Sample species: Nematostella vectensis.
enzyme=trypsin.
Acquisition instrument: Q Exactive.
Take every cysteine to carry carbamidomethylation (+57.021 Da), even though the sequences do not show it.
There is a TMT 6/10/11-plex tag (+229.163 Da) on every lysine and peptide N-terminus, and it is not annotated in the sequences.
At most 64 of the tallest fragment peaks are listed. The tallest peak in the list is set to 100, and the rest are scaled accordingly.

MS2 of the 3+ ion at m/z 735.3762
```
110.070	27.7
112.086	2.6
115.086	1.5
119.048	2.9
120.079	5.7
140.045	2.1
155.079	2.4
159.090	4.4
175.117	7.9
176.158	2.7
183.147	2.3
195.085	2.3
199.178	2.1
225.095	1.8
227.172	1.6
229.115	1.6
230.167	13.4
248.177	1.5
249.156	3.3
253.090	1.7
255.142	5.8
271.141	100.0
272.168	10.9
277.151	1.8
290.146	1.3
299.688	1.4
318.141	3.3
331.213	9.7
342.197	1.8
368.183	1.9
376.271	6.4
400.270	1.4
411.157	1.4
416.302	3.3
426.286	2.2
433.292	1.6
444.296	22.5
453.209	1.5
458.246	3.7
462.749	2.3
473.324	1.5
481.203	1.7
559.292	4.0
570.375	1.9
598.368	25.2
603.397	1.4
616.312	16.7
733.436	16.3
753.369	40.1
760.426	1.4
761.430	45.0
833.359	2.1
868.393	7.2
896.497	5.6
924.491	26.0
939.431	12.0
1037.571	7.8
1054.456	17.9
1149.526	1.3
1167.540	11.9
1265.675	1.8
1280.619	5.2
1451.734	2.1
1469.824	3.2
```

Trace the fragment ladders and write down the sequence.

The precursor at m/z 735.3762 with charge 3+ has a neutral mass of 2203.107 Da.

The y series goes from the C-terminus, and its starting value is water plus a proton (19.018):
y1 175.117: +156.099 = R
y2 272.168: +97.051 = P
y3 458.246: +186.078 = W
y4 559.292: +101.046 = T
y5 616.312: +57.020 = G
y6 753.369: +137.057 = H
y7 868.393: +115.024 = D
y8 939.431: +71.038 = A
y9 1054.456: +115.025 = D
y10 1167.540: +113.084 = L/I
y11 1280.619: +113.079 = L/I
Delta (MH+ - last y): 923.50 = a gap (residues unknown)

b series, read from the N-terminus, beginning at a proton (1.007):
b1 331.213: +330.206 = T with the terminal +229.16
b2 444.296: +113.083 = L/I
b4 598.368: +154.072 = perhaps G + P (order unknown)
b5 761.430: +163.062 = Y
b6 924.491: +163.061 = Y
b7 1037.571: +113.080 = L/I
b9 1265.675: +228.104 = perhaps D + L/I, or E + V, or M + P, or N + N (order unknown)
b11 1451.734: +186.059 = perhaps A + D, or E + G (order unknown)

So far the sequence reads TL<gap 154.072>YYLLDADHGTWPR, with masses in place of the unread parts. L is written for L/I.

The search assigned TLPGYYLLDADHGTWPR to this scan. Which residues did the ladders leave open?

PG weighs 154.074, for the gap of 154.072.
Peptide mass: 2203.126 Da (calculated).

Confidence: 0.99
Peak identities: {"110.070": "H immonium", "112.086": "R-NH3 immonium", "155.079": "int. PG", "159.090": "W immonium", "175.117": "y1", "195.085": "int. HG", "199.178": "int. LL-CO", "225.095": "int. DH-CO", "227.172": "int. LL", "229.115": "int. LD", "230.167": "intact tag", "249.156": "int. YL-CO", "253.090": "int. DH", "255.142": "y2-NH3", "271.141": "y4-H2O^2", "272.168": "y2", "277.151": "int. YL", "318.141": "int. PGY", "331.213": "b1", "342.197": "int. LLD", "368.183": "y6-H2O^2", "411.157": "int. DHGT", "416.302": "a2", "426.286": "b2-H2O", "444.296": "b2", "458.246": "y3", "481.203": "int. PGYY", "559.292": "y4", "570.375": "a4", "598.368": "b4", "616.312": "y5", "733.436": "a5", "753.369": "y6", "761.430": "b5", "868.393": "y7", "896.497": "a6", "924.491": "b6", "939.431": "y8", "1037.571": "b7", "1054.456": "y9", "1149.526": "y10-H2O", "1167.540": "y10", "1265.675": "b9", "1280.619": "y11", "1451.734": "b11"}